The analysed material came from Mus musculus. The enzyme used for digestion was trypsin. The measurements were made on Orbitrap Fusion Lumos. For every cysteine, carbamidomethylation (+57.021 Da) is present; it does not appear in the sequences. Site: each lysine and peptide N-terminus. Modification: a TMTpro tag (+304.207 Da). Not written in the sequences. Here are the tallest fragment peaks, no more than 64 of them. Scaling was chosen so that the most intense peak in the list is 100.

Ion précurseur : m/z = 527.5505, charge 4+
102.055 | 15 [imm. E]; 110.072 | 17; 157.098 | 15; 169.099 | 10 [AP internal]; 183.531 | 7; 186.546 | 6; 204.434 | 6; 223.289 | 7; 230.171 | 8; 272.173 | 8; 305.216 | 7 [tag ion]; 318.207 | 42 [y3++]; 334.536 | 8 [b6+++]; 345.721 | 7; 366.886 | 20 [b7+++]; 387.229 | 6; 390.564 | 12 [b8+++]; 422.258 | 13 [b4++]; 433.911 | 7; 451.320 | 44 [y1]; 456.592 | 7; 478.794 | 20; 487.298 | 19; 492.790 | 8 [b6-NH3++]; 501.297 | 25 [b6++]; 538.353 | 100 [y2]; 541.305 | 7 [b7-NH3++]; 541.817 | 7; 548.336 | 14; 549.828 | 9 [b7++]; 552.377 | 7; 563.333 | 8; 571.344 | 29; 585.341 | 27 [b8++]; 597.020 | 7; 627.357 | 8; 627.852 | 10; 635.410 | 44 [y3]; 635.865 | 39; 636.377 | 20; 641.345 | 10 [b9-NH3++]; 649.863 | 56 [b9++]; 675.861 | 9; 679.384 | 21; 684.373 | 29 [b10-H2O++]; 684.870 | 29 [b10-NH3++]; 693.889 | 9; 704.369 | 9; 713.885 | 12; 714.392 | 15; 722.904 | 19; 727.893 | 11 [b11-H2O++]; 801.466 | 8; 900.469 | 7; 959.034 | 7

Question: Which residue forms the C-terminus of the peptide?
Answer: K, lysine.

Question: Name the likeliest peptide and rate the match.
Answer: RRPESAPAESSPSK
Probability correct: 0.99

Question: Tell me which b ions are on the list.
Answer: b4, b6, b7, b8 and b9.

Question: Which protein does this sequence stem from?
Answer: Son of sevenless homolog 1 (Sos1, Q62245), residues 1143 to 1156; number of other genes with the same peptide: 1.